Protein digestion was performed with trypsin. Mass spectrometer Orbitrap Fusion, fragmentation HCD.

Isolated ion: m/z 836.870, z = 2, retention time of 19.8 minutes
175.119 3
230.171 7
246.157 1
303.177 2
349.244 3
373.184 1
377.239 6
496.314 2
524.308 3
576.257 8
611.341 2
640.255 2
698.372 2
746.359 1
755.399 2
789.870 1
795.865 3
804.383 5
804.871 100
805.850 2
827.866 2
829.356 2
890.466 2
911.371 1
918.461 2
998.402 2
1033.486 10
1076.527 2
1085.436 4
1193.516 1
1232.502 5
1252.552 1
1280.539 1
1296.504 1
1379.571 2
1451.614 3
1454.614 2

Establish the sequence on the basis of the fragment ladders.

A precursor at m/z 836.870 with charge 2+ means a neutral mass of 1671.725 Da.

From a start of water plus a proton (19.018), the y ions read from the C-terminal end:
y1 175.119: +156.101 = R
y2 246.157: +71.038 = A
y 640.255: +394.098 = a gap that this step does not resolve
y 1296.504: +656.249 = a gap that this step does not resolve
End of the y ladder to MH+: 376.23 = F with the terminal +229.16

From a start of one proton (1.007), the b ions read from the N-terminal end:
b1 377.239: +376.232 = F with the terminal +229.16
b2 524.308: +147.069 = F
b3 611.341: +87.033 = S
b4 698.372: +87.031 = S
b5 755.399: +57.027 = G
b6 918.461: +163.062 = Y
b7 1033.486: +115.025 = D
b8 1193.516: +160.030 = C(+57.02)
b9 1280.539: +87.023 = S
From the final b ion to the full peptide (MH+, water subtracted): 374.18 = a gap that this step does not resolve

From b 1280.539, y 246.157 and the neutral mass: 147.04 = M(+15.99)

The peptide (+229.16)-FFSSGYDC(+57.02)SM(+15.99)AR is the match, with a theoretical mass of 1671.722 Da.

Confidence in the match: 0.99
Assigned peaks: {"y1": 175.12, "intact tag": 230.17, "y2": 246.16, "a1": 349.24, "b1": 377.24, "a2": 496.31, "b2": 524.31, "y5-CH4SO": 576.26, "b3": 611.34, "y5": 640.26, "b4": 698.37, "b5": 755.40, "precursor-CH4SO 2+": 804.87, "precursor-H2O 2+": 827.87, "a6": 890.47, "y8-CH4SO": 911.37, "b6": 918.46, "y9-CH4SO": 998.40, "b7": 1033.49, "y10-CH4SO": 1085.44, "b8": 1193.52, "y11-CH4SO": 1232.50, "a9": 1252.55, "b9": 1280.54, "y11": 1296.50}